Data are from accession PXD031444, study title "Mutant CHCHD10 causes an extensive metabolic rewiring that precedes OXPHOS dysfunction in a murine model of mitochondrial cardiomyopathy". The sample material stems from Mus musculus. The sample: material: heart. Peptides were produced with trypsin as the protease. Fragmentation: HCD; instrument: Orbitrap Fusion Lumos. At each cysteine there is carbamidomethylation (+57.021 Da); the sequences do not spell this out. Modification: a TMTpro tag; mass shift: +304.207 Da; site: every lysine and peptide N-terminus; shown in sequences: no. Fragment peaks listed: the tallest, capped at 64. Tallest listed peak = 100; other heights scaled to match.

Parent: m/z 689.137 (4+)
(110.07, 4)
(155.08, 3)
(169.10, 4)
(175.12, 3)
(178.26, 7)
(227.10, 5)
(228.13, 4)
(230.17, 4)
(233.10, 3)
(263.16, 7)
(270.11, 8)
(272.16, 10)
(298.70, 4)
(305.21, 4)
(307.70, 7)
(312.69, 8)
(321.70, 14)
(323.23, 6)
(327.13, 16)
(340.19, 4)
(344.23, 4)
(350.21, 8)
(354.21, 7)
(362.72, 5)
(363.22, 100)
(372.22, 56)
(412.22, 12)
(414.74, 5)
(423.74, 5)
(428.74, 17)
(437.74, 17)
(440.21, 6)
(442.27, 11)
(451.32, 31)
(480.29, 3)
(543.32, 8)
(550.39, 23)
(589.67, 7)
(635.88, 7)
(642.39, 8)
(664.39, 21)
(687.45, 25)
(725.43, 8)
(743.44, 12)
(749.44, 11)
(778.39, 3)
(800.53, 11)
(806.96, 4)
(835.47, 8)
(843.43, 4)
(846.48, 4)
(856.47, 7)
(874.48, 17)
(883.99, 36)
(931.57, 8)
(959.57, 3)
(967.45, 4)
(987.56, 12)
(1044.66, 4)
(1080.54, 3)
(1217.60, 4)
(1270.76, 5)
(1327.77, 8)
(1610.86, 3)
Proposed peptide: HTVTMIPGDGIGPELMLHVK
Confidence: 99%
Other candidates: -
Elemental formula: C111[13C]14H207N27[15N]4O33S2; Calculated monoisotopic mass: 2752.5265 Da; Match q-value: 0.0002; Measured neutral mass: 2752.519 Da; Order not fixed by the main ion series: G10-I11, P13-E14
Fragment assignments: 110.07 (imm(H)), 155.08 (internal-PG), 227.10 (internal-PE), 228.13 (internal-GIG), 233.10 (internal-TM), 263.16 (b2-H2O++), 270.11 (internal-PGD), 272.16 (b2++), 305.21 (tag ion), 312.69 (b3-H2O++), 321.70 (b3++), 327.13 (internal-PGDG), 340.19 (internal-PEL), 344.23 (y3++), 363.22 (b4-H2O++), 372.22 (b4++), 428.74 (b5-H2O++), 437.74 (b5++), 440.21 (internal-PGDGI), 442.27 (b1), 451.32 (y1), 543.32 (b2), 550.39 (y2), 589.67 (y14+++), 635.88 (y8++), 642.39 (b3), 664.39 (y9++), 687.45 (y3), 725.43 (b4-H2O), 743.44 (b4), 749.44 (y11++), 800.53 (y4), 806.96 (y12++), 835.47 (y13++), 846.48 (a5), 856.47 (b5-H2O), 874.48 (b5), 883.99 (y14++), 931.57 (y5), 959.57 (a6), 987.56 (b6), 1044.66 (y6), 1270.76 (y8), 1327.77 (y9)